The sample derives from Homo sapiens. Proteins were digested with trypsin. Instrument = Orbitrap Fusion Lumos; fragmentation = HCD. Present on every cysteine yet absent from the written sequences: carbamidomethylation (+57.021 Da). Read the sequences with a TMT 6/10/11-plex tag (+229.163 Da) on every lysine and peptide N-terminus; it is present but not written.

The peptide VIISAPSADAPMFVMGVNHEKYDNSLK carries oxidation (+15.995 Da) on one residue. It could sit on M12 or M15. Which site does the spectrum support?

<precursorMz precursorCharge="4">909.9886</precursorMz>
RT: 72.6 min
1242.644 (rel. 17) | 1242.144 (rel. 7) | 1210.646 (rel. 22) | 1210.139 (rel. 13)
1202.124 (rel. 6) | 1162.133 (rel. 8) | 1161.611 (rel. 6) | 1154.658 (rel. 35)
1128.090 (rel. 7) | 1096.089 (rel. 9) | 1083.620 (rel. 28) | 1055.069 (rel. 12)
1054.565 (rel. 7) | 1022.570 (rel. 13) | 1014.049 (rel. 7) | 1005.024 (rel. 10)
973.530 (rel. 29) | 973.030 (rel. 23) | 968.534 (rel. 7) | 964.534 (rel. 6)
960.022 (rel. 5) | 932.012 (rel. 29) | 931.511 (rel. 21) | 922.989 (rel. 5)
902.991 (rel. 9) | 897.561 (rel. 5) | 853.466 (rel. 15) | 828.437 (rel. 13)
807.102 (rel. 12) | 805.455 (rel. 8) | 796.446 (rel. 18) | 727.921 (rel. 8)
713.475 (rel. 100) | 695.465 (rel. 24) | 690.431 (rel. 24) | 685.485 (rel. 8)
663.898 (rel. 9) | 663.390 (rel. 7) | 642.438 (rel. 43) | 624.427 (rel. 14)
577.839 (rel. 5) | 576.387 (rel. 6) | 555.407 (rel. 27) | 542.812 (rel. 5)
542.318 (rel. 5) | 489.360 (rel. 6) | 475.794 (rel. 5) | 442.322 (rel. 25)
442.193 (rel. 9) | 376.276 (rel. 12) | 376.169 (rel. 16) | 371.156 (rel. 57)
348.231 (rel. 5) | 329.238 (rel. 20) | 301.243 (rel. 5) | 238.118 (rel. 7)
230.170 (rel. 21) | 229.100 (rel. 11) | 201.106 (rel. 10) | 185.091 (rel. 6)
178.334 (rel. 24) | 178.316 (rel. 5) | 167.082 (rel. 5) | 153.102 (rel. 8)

The modified site is M15, giving VIISAPSADAPMFVM[Oxidation]GVNHEKYDNSLK. With the modification on M15 there is a fit to y13++ at 1005.024, y14++ at 1054.565 and y15++ at 1128.090; with it on M12 there is not.

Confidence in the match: almost certain
Matched peaks: internal PS-H2O = 167.082 | internal PS = 185.091 | internal PM-CO = 201.106 | internal PM = 229.100 | whole tag = 230.170 | a1 = 301.243 | b1 = 329.238 | internal PSAD = 371.156 | internal PMF = 376.169 | y1 = 376.276 | internal PSADA = 442.193 | b2 = 442.322 | y2 = 489.360 | b3 = 555.407 | y3 = 576.387 | b4-H2O = 624.427 | b4 = 642.438 | y7++ = 663.390 | y7++ isotope = 663.898 | a5 = 685.485 | y4 = 690.431 | b5-H2O = 695.465 | b5 = 713.475 | y8++ = 727.921 | y9++ = 796.446 | y5 = 805.455 | y17+++ = 828.437 | y10++ = 853.466 | b7 = 897.561 | y11++ = 902.991 | y12-NH3++ = 922.989 | y12++ = 931.511 | y12++ isotope = 932.012 | y6 = 968.534 | y13-CH4SO++ = 973.030 | y13-CH4SO++ isotope = 973.530 | y13++ = 1005.024 | y14-CH4SO++ = 1022.570 | y14++ = 1054.565 | y14++ isotope = 1055.069 | b9 = 1083.620 | y15++ = 1128.090 | b10 = 1154.658 | y17-CH4SO++ = 1210.139 | y17-CH4SO++ isotope = 1210.646 | y17++ = 1242.144 | y17++ isotope = 1242.644